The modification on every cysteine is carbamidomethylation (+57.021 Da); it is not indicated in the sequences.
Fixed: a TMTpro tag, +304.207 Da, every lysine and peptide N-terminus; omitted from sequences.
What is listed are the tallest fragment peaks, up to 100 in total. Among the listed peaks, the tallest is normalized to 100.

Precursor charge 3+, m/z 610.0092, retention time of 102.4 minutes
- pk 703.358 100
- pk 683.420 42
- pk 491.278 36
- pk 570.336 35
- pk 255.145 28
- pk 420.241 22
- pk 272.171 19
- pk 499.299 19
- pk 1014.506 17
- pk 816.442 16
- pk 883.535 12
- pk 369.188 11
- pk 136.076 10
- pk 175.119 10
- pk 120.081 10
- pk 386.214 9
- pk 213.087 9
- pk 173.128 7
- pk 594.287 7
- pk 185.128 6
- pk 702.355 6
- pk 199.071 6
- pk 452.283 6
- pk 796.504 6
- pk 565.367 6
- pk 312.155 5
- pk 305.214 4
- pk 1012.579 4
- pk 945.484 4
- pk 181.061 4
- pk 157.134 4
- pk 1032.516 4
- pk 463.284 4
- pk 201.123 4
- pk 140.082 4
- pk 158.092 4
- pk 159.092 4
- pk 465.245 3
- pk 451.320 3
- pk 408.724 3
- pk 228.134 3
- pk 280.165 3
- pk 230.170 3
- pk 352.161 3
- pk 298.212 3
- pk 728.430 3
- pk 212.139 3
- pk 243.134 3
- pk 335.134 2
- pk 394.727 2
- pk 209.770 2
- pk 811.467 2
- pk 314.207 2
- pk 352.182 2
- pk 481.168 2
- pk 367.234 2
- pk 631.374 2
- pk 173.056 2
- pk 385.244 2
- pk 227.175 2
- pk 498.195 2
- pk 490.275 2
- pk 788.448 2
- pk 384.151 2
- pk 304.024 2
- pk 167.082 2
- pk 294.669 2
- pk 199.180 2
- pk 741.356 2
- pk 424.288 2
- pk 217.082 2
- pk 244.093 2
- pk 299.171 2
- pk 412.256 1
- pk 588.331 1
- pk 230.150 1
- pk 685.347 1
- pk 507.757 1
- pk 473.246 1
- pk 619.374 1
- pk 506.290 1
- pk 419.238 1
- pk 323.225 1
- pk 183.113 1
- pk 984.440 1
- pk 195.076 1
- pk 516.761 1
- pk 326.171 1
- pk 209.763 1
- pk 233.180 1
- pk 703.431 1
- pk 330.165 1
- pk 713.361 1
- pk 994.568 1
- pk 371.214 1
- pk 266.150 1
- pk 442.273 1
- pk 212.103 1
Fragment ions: 157.134 -> int LA-CO, 158.092 -> y1-NH3, 173.128 -> int SI-CO, 175.119 -> y1, 183.113 -> int SI-H2O, 185.128 -> int LA, 199.071 -> int ES-H2O, 199.180 -> int IL-CO, 201.123 -> int SI, 212.103 -> int NP, 213.087 -> int PD, 217.082 -> int ES, 227.175 -> int IL, 228.134 -> int LN, 243.134 -> int IE, 255.145 -> y2-NH3, 272.171 -> y2, 298.212 -> int ILA, 299.171 -> int ALN, 305.214 -> tag ion, 312.155 -> int IES-H2O, 314.207 -> int SIL, 326.171 -> int PDI, 330.165 -> int IES, 369.188 -> y3-NH3, 385.244 -> int SILA, 386.214 -> y3, 412.256 -> int LALN, 420.241 -> b1, 442.273 -> y8^2, 463.284 -> a2, 491.278 -> b2, 499.299 -> y4, 570.336 -> y5, 588.331 -> b3, 683.420 -> y6, 685.347 -> b4-H2O, 703.358 -> b4, 788.448 -> a5, 796.504 -> y7, 816.442 -> b5, 883.535 -> y8, 945.484 -> b6, 994.568 -> y9-H2O, 1012.579 -> y9, 1014.506 -> b7-H2O, 1032.516 -> b7
Peptide: DAPDIESILALNPR (99%)
Calculated mass: 1827.0063 Da | Measured neutral mass: 1827.006 Da

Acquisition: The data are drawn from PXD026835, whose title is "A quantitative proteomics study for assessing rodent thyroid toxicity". The sample material stems from Rattus norvegicus. The peptides result from digestion with trypsin. The peptide ions were fragmented by HCD; the mass spectrometer was Q Exactive HF.